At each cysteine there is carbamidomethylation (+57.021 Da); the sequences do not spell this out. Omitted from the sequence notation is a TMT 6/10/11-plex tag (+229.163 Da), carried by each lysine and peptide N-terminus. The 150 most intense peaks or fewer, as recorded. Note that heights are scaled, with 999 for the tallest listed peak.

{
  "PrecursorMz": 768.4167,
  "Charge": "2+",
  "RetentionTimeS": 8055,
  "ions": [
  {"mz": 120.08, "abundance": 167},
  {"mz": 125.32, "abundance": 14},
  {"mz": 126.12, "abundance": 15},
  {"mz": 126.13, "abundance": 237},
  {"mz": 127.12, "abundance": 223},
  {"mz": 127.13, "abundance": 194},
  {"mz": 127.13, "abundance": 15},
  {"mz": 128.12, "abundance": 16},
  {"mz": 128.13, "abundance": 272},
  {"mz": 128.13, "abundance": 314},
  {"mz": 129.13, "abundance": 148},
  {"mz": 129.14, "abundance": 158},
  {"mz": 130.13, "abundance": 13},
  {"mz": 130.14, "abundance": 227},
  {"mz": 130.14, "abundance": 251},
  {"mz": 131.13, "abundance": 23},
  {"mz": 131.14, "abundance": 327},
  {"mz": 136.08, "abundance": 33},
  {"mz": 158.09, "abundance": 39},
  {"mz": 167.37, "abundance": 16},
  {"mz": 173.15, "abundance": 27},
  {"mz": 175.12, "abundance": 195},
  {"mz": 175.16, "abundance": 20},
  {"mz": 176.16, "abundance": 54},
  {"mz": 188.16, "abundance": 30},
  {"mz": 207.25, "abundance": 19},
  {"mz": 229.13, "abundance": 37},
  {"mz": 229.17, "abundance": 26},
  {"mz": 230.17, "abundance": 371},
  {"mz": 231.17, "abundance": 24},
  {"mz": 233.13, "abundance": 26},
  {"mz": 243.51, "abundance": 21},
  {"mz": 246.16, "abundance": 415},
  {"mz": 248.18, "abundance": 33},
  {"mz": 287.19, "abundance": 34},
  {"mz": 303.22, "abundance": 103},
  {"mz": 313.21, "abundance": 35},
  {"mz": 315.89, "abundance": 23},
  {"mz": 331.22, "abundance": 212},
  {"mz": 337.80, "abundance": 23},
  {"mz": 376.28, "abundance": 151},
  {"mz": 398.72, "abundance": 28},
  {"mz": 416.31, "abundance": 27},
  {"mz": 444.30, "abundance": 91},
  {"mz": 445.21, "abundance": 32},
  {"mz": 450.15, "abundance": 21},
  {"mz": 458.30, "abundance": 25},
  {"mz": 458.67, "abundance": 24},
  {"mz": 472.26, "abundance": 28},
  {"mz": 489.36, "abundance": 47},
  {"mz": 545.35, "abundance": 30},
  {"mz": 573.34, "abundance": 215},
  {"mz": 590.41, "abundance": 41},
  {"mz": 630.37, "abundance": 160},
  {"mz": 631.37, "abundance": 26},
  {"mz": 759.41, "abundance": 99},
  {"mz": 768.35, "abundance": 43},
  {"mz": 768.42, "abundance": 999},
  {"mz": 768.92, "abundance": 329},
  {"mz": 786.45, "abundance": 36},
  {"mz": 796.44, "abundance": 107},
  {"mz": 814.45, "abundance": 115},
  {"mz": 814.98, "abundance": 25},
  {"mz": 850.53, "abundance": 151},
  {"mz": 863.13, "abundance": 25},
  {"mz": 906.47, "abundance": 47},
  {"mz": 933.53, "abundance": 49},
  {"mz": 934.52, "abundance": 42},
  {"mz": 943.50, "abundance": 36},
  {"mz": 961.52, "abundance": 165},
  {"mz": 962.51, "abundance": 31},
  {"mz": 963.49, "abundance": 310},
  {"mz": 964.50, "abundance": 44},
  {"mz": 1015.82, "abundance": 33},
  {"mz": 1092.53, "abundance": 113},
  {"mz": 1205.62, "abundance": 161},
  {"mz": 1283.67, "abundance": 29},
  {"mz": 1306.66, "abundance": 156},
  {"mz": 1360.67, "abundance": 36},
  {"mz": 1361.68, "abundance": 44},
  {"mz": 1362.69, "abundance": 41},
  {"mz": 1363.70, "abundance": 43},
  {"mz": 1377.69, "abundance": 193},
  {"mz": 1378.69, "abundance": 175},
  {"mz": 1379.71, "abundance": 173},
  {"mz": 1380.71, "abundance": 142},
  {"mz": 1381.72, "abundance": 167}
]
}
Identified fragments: 120.08 -> immonium F | 126.12 -> reporter ion | 126.13 -> reporter ion | 127.12 -> reporter ion | 127.13 -> reporter ion | 127.13 -> reporter ion | 128.12 -> reporter ion | 128.13 -> reporter ion | 128.13 -> reporter ion | 129.13 -> reporter ion | 129.14 -> reporter ion | 130.13 -> reporter ion | 130.14 -> reporter ion | 130.14 -> reporter ion | 131.13 -> reporter ion | 131.14 -> reporter ion | 158.09 -> y1-NH3+ | 175.12 -> y1+ | 229.13 -> y2-NH3+ | 230.17 -> whole tag | 231.17 -> whole tag 13C | 246.16 -> y2+ | 303.22 -> a1+ | 331.22 -> b1+ | 416.31 -> a2+ | 444.30 -> b2+ | 445.21 -> y4-NH3+ | 545.35 -> a3+ | 573.34 -> b3+ | 630.37 -> b4+ | 631.37 -> b4+ 13C | 759.41 -> parent-H2O++ | 768.42 -> parent++ | 768.92 -> parent++ 13C | 786.45 -> a6+ | 796.44 -> b6-H2O+ | 814.45 -> b6+ | 906.47 -> y8+ | 943.50 -> b7-H2O+ | 961.52 -> b7+ | 963.49 -> y9+ | 964.50 -> y9+ 13C | 1092.53 -> y10+ | 1205.62 -> y11+
Proposed peptide: TLEGPSFLSEAR
Match confidence: 0.99
Mods: only the fixed ones
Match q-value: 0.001
From protein: Inactive N-acetylated-alpha-linked acidic dipeptidase-like protein 2 (NAALADL2, Q58DX5)
Position in protein: 598-609
Taxon: Homo sapiens
Observed mass: 1534.819 Da
Stretches of unproven order: P5-S6, L8-E10

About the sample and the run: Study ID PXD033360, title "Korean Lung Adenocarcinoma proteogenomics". The sample comes from Homo sapiens. Conditions of this sample: material: lung tissue; clinical group: never-smoker lung adenocarcinoma without EGFR or ALK alteration; extract: tryptic peptides, high-pH reversed-phase fraction, global proteome; fraction: 12. The enzyme used for digestion was trypsin. Instrument: Q Exactive, HCD.